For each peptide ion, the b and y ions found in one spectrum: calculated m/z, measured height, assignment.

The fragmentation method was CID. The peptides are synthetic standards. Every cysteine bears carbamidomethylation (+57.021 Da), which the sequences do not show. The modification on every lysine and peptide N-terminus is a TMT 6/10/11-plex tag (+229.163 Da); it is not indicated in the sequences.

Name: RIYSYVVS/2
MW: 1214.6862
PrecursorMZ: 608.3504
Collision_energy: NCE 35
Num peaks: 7
205.118 2 y2
375.229 1 b4 2+
456.761 7 b5 2+
506.295 32 b6 2+
555.829 100 b7 2+
912.514 5 b5
1011.582 14 b6

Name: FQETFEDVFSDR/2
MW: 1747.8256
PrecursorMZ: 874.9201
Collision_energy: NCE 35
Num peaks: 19
377.239 14 b1
505.297 12 b2
507.730 4 y8 2+
524.246 6 y4
623.315 98 y5
634.340 22 b3
735.387 12 b4
738.342 17 y6
867.384 11 y7
882.456 7 b5
1011.498 19 b6
1014.453 8 y8
1115.500 22 y9
1126.525 100 b7
1225.594 18 b8
1244.543 10 y10
1372.662 20 b9
1459.694 2 b10
1574.721 30 b11

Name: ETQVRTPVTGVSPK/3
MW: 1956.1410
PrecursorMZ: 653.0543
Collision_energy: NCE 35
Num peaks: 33
237.168 3 y2 2+
280.684 3 y3 2+
359.213 17 b1
376.276 23 y1
409.253 3 y6 2+
422.248 40 b5 2+
458.787 26 y7 2+
460.260 11 b2
473.328 100 y2
507.313 5 y8 2+
557.837 3 y9 2+
560.361 46 y3
570.832 17 b8 2+
588.319 14 b3
621.356 22 b9 2+
635.888 17 y10 2+
659.429 6 y4
685.422 28 y11 2+
687.387 11 b4
699.401 43 b11 2+
716.450 25 y5
742.917 63 b12 2+
749.451 6 y12 2+
791.444 6 b13 2+
799.975 57 y13 2+
817.498 22 y6
843.489 5 b5
916.567 6 y7
1013.619 20 y8
1114.667 8 y9
1140.657 3 b8
1397.795 3 b11
1484.827 3 b12

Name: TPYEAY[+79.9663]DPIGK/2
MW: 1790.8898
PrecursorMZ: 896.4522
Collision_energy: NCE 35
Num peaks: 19
331.218 10 b1
376.276 5 y1
433.297 23 y2
546.381 1 y3
591.334 6 b3
643.434 100 y4
720.377 13 b4
731.347 6 y10 2+
758.461 6 y5
791.414 4 b5
1001.491 3 y6
1034.443 3 b6
1072.528 11 y7
1149.470 70 b7
1201.570 1 y8
1359.607 14 b9
1364.634 2 y9
1416.629 3 b10
1461.686 32 y10

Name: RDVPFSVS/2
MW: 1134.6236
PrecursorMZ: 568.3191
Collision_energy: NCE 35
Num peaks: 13
205.118 3 y2
349.213 4 b4 2+
386.271 3 b1
422.748 17 b5 2+
466.264 100 b6 2+
501.298 88 b2
515.798 71 b7 2+
536.271 19 y5
600.367 21 b3
635.340 37 y6
844.488 10 b5
931.520 18 b6
1030.588 1 b7

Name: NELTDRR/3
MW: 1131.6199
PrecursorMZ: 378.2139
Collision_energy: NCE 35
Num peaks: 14
166.114 100 y2 2+
175.119 22 y1
223.627 3 y3 2+
274.151 5 y4 2+
331.220 86 y2
344.213 13 b1
395.214 1 y6 2+
446.247 5 y3
473.256 69 b2
479.761 16 b6 2+
547.295 3 y4
586.340 8 b3
687.387 2 b4
802.414 37 b5

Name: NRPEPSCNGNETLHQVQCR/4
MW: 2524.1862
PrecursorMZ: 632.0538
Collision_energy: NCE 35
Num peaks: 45
250.661 3 b2 2+
299.187 1 b3 2+
335.150 5 y2
344.213 2 b1
345.671 1 y5 2+
363.708 36 b4 2+
414.201 51 y6 2+
428.875 2 y10 3+
455.751 6 b6 2+
463.208 21 y3
470.743 6 y7 2+
500.314 5 b2
521.267 14 y8 2+
535.766 13 b7 2+
539.240 3 y13 3+
562.277 60 y4
568.251 4 y14 3+
585.788 3 y9 2+
592.788 13 b8 2+
597.367 5 b3
600.602 10 y15 3+
612.627 43 b14 3+
621.298 20 b9 2+
655.313 49 b15 3+
671.320 3 y11 2+
675.967 1 y17 3+
678.320 37 b10 2+
688.336 21 b16 3+
690.335 85 y5
726.410 9 b4
728.001 3 y18 3+
731.022 13 b17 3+
742.841 71 b11 2+
784.365 59 b18 3+
793.365 89 b12 2+
808.357 1 y13 2+
827.394 65 y6
849.907 100 b13 2+
851.873 6 y14 2+
900.399 26 y15 2+
910.494 1 b6
918.436 7 b14 2+
940.478 8 y7
1013.447 3 y17 2+
1041.526 4 y8

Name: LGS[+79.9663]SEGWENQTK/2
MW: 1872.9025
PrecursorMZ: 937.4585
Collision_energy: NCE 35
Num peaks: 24
343.254 7 b1
376.276 100 y1
400.276 6 b2
477.323 14 y2
567.274 2 b3
605.382 15 y3
654.306 2 b4
719.425 42 y4
737.824 2 y10 2+
766.335 3 y11 2+
783.349 25 b5
840.370 10 b6
848.468 27 y5
1026.449 12 b7
1034.547 10 y6
1091.568 62 y7
1155.492 21 b8
1220.611 10 y8
1269.535 6 b9
1307.643 63 y9
1397.594 7 b10
1474.641 3 y10
1498.641 4 b11
1531.663 4 y11